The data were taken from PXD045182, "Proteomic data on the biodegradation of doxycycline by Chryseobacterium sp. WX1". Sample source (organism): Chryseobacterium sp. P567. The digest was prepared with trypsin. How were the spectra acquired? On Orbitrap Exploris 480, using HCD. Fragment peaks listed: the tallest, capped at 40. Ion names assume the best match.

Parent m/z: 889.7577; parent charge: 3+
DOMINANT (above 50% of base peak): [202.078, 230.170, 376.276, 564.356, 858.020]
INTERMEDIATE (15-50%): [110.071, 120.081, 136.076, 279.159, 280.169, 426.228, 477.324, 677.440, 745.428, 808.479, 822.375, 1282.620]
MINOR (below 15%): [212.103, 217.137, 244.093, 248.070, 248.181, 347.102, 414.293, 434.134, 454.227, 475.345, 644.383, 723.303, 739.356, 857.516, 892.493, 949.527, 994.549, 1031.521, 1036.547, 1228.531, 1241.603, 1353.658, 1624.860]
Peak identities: 376.28 [y1 +K[TMT6plex]], 477.32 [y2 +T], 564.36 [y3 +S], 677.44 [y4 +I], 808.48 [y5 +M], 994.55 [y7 +GE], 1241.60 [y9 +SC[Carbamidomethyl]], 723.30 [b6], 822.38 [b7 +V], 1228.53 [b10 +YDQ], 347.10 [internal C[Carbamidomethyl]GE], 434.13 [internal SC[Carbamidomethyl]GE], 120.08 [imm(F)], 136.08 [imm(Y)], 230.17 [intact tag]
Proposed peptide: SPNYNFVYDQVVSC[Carbamidomethyl]GEMISTK[TMT6plex]
Match probability: 99%
Could also be: none
Mods: carbamidomethylation on C14 and a TMT 6/10/11-plex tag on K21; Monoisotopic mass: 2666.2559 Da; Order not fixed by the main ion series: S1-F6, Y8-Q10, S13-C14, G15-E16